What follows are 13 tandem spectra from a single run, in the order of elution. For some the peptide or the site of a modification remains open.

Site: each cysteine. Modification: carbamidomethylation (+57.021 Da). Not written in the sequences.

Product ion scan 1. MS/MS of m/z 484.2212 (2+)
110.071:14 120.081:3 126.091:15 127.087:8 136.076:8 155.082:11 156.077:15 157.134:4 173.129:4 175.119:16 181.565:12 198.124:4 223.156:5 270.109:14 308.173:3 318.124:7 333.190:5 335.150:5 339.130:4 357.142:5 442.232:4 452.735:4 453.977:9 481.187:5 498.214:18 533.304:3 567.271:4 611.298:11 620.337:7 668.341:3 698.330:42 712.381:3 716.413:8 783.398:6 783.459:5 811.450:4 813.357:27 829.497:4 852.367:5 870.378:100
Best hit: PGDSLYCR
Probability: 0.99
Alternatives: none in contention
Monoisotopic mass: 966.4229 Da
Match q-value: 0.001
Measured neutral mass: 966.428 Da
Fragment assignments:
m/z 127.087: a2
m/z 136.076: imm Y
m/z 155.082: b2
m/z 175.119: y1
m/z 270.109: b3
m/z 318.124: y2-17
m/z 335.150: y2
m/z 339.130: b4-18
m/z 357.142: b4
m/z 481.187: y3-17
m/z 498.214: y3
m/z 611.298: y4
m/z 698.330: y5
m/z 813.357: y6
m/z 852.367: y7-18
m/z 870.378: y7

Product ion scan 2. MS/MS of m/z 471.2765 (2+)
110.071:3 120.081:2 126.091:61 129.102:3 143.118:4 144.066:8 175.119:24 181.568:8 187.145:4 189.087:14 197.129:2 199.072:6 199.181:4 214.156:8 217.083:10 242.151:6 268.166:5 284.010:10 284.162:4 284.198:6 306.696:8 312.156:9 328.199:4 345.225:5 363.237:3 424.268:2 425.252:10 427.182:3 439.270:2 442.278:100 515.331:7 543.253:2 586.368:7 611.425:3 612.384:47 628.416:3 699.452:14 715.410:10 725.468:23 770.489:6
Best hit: DTLK[Acetyl]PK[Acetyl]R
Probability: 0.90
Alternatives: none in contention
Monoisotopic mass: 940.5342 Da
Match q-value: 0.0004
Measured neutral mass: 940.538 Da
Fragment assignments:
m/z 126.091: imm K(ac)-17
m/z 143.118: imm K(ac)
m/z 175.119: y1
m/z 189.087: a2
m/z 199.072: b2-18
m/z 217.083: b2
m/z 268.166: internal-K[Acetyl]P
m/z 284.198: internal-LK[Acetyl]
m/z 306.696: y4^2
m/z 312.156: b3-18
m/z 328.199: y2-17
m/z 345.225: y2
m/z 363.237: y5^2
m/z 424.268: y3-18
m/z 425.252: y3-17
m/z 442.278: y3
m/z 612.384: y4
m/z 725.468: y5

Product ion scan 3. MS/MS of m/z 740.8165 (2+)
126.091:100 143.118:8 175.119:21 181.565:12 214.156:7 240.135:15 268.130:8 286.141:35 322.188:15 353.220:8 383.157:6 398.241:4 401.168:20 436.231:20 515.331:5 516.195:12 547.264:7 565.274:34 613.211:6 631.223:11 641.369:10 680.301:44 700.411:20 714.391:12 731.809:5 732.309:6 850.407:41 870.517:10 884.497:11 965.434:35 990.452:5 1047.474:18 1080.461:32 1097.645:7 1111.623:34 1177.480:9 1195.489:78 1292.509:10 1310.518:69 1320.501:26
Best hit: K[Acetyl]DDDDK[Acetyl]DENFR
Probability: 0.80
Alternatives: [Acetyl]-KDDDDK[Acetyl]DENFR (prob. 0.10)
Measured neutral mass: 1479.618 Da
Fragment assignments, assuming the first:
m/z 126.091: imm K(ac)-17
m/z 143.118: a1
m/z 175.119: y1
m/z 268.130: b2-18
m/z 286.141: b2
m/z 322.188: y2
m/z 383.157: b3-18
m/z 401.168: b3
m/z 436.231: y3
m/z 516.195: b4
m/z 547.264: y4-18
m/z 565.274: y4
m/z 613.211: b5-18
m/z 631.223: b5
m/z 680.301: y5
m/z 731.809: precursor-18^2
m/z 732.309: precursor-18^2 isotope
m/z 850.407: y6
m/z 965.434: y7
m/z 1080.461: y8
m/z 1177.480: y9-18
m/z 1195.489: y9
m/z 1292.509: y10-18
m/z 1310.518: y10

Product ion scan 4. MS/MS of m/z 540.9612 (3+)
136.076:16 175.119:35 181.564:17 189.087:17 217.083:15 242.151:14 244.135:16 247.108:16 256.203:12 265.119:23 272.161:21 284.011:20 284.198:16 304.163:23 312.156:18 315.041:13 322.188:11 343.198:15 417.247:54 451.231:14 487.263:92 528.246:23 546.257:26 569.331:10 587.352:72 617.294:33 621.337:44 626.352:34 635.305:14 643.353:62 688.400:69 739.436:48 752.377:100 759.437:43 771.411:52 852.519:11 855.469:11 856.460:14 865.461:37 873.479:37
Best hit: EYTK[Acetyl]ALNATK[Acetyl]LER
Probability: 0.90
Alternatives: none in contention
Monoisotopic mass: 1619.8519 Da
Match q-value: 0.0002
Measured neutral mass: 1619.862 Da
Fragment assignments:
m/z 136.076: imm Y
m/z 175.119: y1
m/z 265.119: a2
m/z 304.163: y2
m/z 343.198: internal-TK[Acetyl]A
m/z 417.247: y3
m/z 546.257: b4-18
m/z 587.352: y4
m/z 617.294: b5-18
m/z 635.305: b5
m/z 688.400: y5
m/z 759.437: y6
m/z 855.469: y7-18
m/z 856.460: y7-17
m/z 873.479: y7

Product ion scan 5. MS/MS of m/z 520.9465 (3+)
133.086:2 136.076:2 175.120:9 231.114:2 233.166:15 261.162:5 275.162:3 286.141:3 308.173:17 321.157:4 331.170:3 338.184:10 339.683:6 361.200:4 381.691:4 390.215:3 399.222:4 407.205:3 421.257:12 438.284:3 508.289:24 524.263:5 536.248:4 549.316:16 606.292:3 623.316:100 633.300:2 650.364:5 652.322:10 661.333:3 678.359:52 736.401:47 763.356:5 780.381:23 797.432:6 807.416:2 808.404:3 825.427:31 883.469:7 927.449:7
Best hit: K[Acetyl]HLQEFIDK[Acetyl]YR
Probability: 0.90
Alternatives: none in contention
Monoisotopic mass: 1559.8096 Da
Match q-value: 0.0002
Measured neutral mass: 1559.818 Da
Fragment assignments:
m/z 136.076: imm Y
m/z 175.120: y1
m/z 233.166: internal-FI-28
m/z 261.162: internal-FI
m/z 275.162: b4^2
m/z 286.141: internal-DK[Acetyl]
m/z 308.173: b2
m/z 321.157: y2-17
m/z 331.170: b5-17^2
m/z 338.184: y2
m/z 339.683: b5^2
m/z 399.222: internal-IDK[Acetyl]
m/z 421.257: b3
m/z 508.289: y3
m/z 549.316: b4
m/z 606.292: y4-17
m/z 623.316: y4
m/z 650.364: a5
m/z 661.333: b5-17
m/z 678.359: b5
m/z 736.401: y5
m/z 797.432: a6
m/z 807.416: b6-18
m/z 808.404: b6-17
m/z 825.427: b6
m/z 883.469: y6

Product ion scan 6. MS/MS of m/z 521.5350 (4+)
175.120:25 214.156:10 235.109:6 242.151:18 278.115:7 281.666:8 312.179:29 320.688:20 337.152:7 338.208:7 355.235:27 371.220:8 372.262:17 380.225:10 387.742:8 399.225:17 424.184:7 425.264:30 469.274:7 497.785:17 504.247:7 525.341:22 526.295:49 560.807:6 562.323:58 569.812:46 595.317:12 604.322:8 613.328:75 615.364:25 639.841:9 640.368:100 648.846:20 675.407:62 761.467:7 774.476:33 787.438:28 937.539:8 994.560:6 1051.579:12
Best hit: [Acetyl]-KALK[Acetyl]DFASSGGYVLHLHR
Probability: 0.60
Alternatives: K[Acetyl]ALK[Acetyl]DFASSGGYVLHLHR (prob. 0.20); something unlisted (prob. 0.20)
Measured neutral mass: 2082.111 Da
Fragment assignments, assuming the first:
m/z 175.120: y1
m/z 214.156: a2
m/z 242.151: b2
m/z 278.115: internal-GGY
m/z 281.666: y4^2
m/z 312.179: y2
m/z 320.688: b5^2
m/z 338.208: y5^2
m/z 355.235: b3
m/z 387.742: y6^2
m/z 399.225: internal-LK[Acetyl]D
m/z 425.264: y3
m/z 469.274: y7^2
m/z 497.785: y8^2
m/z 504.247: internal-K[Acetyl]DFA
m/z 525.341: b4
m/z 526.295: y9^2
m/z 560.807: y10-18^2
m/z 562.323: y4
m/z 569.812: y10^2
m/z 604.322: y11-18^2
m/z 613.328: y11^2
m/z 639.841: y12-18^2
m/z 640.368: b5
m/z 648.846: y12^2
m/z 675.407: y5
m/z 774.476: y6
m/z 787.438: b6
m/z 937.539: y7
m/z 994.560: y8
m/z 1051.579: y9

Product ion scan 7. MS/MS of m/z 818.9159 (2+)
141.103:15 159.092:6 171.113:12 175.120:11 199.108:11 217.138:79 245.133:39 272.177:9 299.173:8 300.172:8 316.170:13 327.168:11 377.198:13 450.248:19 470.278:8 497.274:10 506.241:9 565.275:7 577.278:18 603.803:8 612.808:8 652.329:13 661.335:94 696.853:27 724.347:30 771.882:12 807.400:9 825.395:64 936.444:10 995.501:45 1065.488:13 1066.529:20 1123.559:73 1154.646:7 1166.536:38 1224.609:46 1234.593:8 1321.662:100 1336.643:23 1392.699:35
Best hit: LWK[Acetyl]TEEEIDGAFR picked at isotope +1
Probability: 0.90
Alternatives: none in contention
Monoisotopic mass: 1634.7940 Da
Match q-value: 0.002
Measured neutral mass: 1635.817 Da (M+1 peak)
Fragment assignments:
m/z 159.092: imm W
m/z 175.120: y1
m/z 272.177: a2
m/z 300.172: b2
m/z 450.248: y4
m/z 470.278: b3
m/z 565.275: y5
m/z 661.335: y6-17
m/z 807.400: y7
m/z 936.444: y8
m/z 1065.488: y9
m/z 1166.536: y10
m/z 1336.643: y11

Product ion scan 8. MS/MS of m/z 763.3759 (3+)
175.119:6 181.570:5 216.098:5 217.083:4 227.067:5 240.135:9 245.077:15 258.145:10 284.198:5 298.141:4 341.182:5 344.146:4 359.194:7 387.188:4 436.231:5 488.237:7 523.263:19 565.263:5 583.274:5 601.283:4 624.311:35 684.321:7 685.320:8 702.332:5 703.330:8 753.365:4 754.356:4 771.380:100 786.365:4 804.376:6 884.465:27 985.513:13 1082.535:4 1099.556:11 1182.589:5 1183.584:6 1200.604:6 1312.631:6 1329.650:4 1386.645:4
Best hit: EDVSK[Acetyl]TSK[Acetyl]ETNTIFTSFNR
Probability: 0.90
Alternatives: none in contention
Monoisotopic mass: 2287.0968 Da
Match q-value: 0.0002
Measured neutral mass: 2287.106 Da
Fragment assignments:
m/z 175.119: y1
m/z 216.098: internal-TN
m/z 217.083: a2
m/z 227.067: b2-18
m/z 240.135: internal-SK[Acetyl]-18
m/z 245.077: b2
m/z 258.145: internal-SK[Acetyl]
m/z 341.182: internal-SK[Acetyl]T-18
m/z 344.146: b3
m/z 359.194: internal-SK[Acetyl]T
m/z 387.188: internal-SK[Acetyl]E
m/z 436.231: y3
m/z 488.237: internal-TSK[Acetyl]E
m/z 523.263: y4
m/z 583.274: b5-18
m/z 601.283: b5
m/z 624.311: y5
m/z 684.321: b6-18
m/z 702.332: b6
m/z 753.365: y6-18
m/z 754.356: y6-17
m/z 771.380: y6
m/z 884.465: y7
m/z 985.513: y8
m/z 1082.535: y9-17
m/z 1099.556: y9
m/z 1182.589: y10-18
m/z 1183.584: y10-17
m/z 1200.604: y10
m/z 1312.631: y11-17
m/z 1329.650: y11
m/z 1386.645: b12-18

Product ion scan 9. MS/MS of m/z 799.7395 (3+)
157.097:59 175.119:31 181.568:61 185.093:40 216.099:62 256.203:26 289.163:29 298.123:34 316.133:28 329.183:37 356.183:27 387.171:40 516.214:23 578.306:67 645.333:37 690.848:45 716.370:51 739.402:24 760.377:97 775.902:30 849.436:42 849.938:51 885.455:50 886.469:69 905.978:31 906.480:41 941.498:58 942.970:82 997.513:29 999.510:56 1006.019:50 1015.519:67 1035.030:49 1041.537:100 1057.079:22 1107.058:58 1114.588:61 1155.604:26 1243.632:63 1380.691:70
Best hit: SPMAEAIFK[Acetyl]HEVEK[Acetyl]ANLENR
Probability: 0.90
Alternatives: none in contention
Monoisotopic mass: 2396.1794 Da
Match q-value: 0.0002
Measured neutral mass: 2396.197 Da
Fragment assignments:
m/z 157.097: a2
m/z 175.119: y1
m/z 185.093: b2
m/z 289.163: y2
m/z 298.123: b3-18
m/z 316.133: b3
m/z 387.171: b4
m/z 516.214: b5
m/z 645.333: y5
m/z 690.848: y11^2
m/z 716.370: y6
m/z 775.902: y12^2
m/z 849.436: y13^2
m/z 849.938: y13^2 isotope
m/z 886.469: y7
m/z 905.978: y14^2
m/z 906.480: y14^2 isotope
m/z 941.498: y15^2
m/z 997.513: y8-18
m/z 1006.019: y16^2
m/z 1015.519: y8
m/z 1041.537: y17^2
m/z 1107.058: y18^2
m/z 1114.588: y9
m/z 1243.632: y10
m/z 1380.691: y11

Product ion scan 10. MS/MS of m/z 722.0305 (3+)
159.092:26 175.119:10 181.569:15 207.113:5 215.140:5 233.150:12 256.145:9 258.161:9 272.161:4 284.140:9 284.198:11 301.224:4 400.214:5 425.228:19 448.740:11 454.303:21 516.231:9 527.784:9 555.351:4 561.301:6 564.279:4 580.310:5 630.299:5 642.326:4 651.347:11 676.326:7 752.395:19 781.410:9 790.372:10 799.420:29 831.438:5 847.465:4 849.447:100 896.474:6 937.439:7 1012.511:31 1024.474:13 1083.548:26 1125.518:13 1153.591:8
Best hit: WVQDLK[Acetyl]NLTSFNDTK[Acetyl]DR
Probability: 0.90
Alternatives: none in contention
Monoisotopic mass: 2163.0596 Da
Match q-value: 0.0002
Measured neutral mass: 2163.070 Da
Fragment assignments:
m/z 159.092: imm W
m/z 175.119: y1
m/z 258.161: a2
m/z 561.301: y4
m/z 642.326: b5
m/z 676.326: y5
m/z 790.372: y6
m/z 937.439: y7
m/z 1024.474: y8
m/z 1125.518: y9

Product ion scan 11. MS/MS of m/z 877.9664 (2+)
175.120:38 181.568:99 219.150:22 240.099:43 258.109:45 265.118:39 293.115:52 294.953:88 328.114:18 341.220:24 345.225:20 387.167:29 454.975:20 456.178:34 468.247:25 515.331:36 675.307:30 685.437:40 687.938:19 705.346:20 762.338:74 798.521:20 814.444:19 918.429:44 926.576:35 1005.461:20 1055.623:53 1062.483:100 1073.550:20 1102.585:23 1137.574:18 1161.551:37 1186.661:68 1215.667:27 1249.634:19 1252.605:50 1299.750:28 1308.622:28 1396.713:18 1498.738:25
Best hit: EYYLMEQLK[Acetyl]GIK[Acetyl]R
Probability: 0.90
Alternatives: none in contention
Monoisotopic mass: 1753.9073 Da
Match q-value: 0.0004
Measured neutral mass: 1753.918 Da
Fragment assignments:
m/z 175.120: y1
m/z 265.118: a2
m/z 293.115: b2
m/z 341.220: internal-LK[Acetyl]G
m/z 345.225: y2
m/z 456.178: b3
m/z 515.331: y4
m/z 685.437: y5
m/z 798.521: y6
m/z 926.576: y7
m/z 1055.623: y8
m/z 1186.661: y9
m/z 1299.750: y10

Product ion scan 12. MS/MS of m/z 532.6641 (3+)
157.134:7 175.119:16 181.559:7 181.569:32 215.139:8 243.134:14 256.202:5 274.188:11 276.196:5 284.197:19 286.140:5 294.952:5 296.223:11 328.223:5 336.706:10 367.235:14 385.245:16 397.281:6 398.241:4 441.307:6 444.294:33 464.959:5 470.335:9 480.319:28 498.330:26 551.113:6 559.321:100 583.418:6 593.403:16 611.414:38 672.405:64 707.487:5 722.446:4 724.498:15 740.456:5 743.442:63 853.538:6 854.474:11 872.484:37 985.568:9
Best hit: K[Acetyl]LTIILEALDK[Acetyl]VR
Probability: 0.90
Alternatives: none in contention
Monoisotopic mass: 1594.9658 Da
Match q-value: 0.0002
Measured neutral mass: 1594.970 Da
Fragment assignments:
m/z 175.119: y1
m/z 215.139: internal-LT
m/z 243.134: internal-LE
m/z 256.202: a2
m/z 274.188: y2
m/z 284.197: b2
m/z 286.140: internal-DK[Acetyl]
m/z 328.223: internal-LTI
m/z 336.706: y5^2
m/z 367.235: b3-18
m/z 385.245: b3
m/z 441.307: internal-LTII
m/z 444.294: y3
m/z 470.335: a4
m/z 480.319: b4-18
m/z 498.330: b4
m/z 559.321: y4
m/z 583.418: a5
m/z 593.403: b5-18
m/z 611.414: b5
m/z 672.405: y5
m/z 724.498: b6
m/z 743.442: y6
m/z 853.538: b7
m/z 854.474: y7-18
m/z 872.484: y7
m/z 985.568: y8

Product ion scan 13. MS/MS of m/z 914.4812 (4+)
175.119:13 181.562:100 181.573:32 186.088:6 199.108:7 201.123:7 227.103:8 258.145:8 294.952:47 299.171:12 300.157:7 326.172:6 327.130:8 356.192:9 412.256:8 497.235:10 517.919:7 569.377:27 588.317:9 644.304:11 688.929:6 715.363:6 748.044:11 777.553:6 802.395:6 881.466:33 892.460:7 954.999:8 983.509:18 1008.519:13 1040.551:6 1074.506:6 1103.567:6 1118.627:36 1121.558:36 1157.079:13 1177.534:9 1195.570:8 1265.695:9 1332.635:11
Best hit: GLLGEVDPEYVSK[Acetyl]FIGFPNDK[Acetyl]FPSDHIPLLAR
Probability: 0.30
Alternatives: something unlisted (prob. 0.70)
Measured neutral mass: 3653.896 Da
Fragment assignments:
m/z 175.119: y1
m/z 300.157: internal-LGE
m/z 327.130: internal-PND
m/z 497.235: internal-PNDK[Acetyl]
m/z 569.377: y5
m/z 644.304: internal-PNDK[Acetyl]F
m/z 715.363: b13^2
m/z 881.466: y15^2
m/z 954.999: y16^2
m/z 983.509: y17^2
m/z 1118.627: y10
m/z 1265.695: y11

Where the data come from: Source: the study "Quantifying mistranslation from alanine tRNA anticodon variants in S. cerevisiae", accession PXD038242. Organism(s): Saccharomyces cerevisiae. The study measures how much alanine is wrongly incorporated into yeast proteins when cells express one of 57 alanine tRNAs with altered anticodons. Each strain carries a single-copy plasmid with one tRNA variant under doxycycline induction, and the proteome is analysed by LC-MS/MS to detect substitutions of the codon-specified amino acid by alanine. Protease for the digest: trypsin. Mass spectrometer Orbitrap Eclipse, fragmentation HCD.